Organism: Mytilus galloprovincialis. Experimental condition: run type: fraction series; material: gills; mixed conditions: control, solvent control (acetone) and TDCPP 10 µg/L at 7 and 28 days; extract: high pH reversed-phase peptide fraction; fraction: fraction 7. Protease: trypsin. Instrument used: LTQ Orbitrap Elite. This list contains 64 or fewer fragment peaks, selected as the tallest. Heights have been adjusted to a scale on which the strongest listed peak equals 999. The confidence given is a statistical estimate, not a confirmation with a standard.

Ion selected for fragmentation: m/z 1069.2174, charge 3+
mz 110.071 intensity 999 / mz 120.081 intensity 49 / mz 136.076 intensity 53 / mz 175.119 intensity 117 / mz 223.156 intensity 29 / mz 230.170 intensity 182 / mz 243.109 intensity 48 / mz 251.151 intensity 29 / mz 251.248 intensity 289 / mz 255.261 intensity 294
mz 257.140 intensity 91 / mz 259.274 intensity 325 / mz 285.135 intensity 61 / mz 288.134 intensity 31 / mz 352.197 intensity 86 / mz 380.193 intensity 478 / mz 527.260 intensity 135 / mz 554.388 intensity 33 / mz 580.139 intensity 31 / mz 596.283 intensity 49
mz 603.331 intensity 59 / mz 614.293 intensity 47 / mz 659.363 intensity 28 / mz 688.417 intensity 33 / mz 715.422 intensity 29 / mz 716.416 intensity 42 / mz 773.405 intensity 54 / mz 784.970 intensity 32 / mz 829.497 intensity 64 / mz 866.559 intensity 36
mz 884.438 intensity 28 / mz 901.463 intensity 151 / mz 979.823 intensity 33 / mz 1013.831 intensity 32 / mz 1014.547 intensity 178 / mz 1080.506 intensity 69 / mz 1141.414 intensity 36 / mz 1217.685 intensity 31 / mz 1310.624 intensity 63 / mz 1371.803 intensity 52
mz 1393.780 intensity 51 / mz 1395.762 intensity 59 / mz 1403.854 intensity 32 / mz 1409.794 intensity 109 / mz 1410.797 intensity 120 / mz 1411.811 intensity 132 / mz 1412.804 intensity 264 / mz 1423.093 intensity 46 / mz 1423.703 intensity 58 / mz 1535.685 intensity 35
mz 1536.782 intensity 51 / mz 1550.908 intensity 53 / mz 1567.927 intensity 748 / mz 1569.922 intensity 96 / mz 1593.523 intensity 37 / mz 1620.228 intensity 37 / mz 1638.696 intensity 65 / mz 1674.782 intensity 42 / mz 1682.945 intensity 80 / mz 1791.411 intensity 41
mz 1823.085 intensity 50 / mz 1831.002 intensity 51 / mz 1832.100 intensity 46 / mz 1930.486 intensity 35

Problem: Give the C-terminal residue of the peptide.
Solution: Arginine (R).

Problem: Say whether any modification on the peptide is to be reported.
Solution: Modified: yes (acetylation on the N-terminus and a TMT 6/10/11-plex tag on K17).

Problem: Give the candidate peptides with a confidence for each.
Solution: (+42.01)-SLHFSANQYTNAFDPVK(+229.16)LQNWQVAR
Match confidence: confident, 99%

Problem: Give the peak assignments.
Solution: 110.07 = H immonium, 120.08 = F immonium, 136.08 = Y immonium, 175.12 = y1, 223.16 = internal LH-28, 230.17 = tag ion, 243.11 = internal NQ, 251.15 = internal LH, 257.14 = internal HF-28, 285.14 = internal HF, 352.20 = a3, 380.19 = b3, 527.26 = b4, 554.39 = internal PVK(+229.16), 614.29 = b5, 659.36 = y5, 773.41 = y6, 884.44 = y7-17, 901.46 = y7, 1014.55 = y8, 1371.80 = y9, 1550.91 = y11-17, 1567.93 = y11, 1682.95 = y12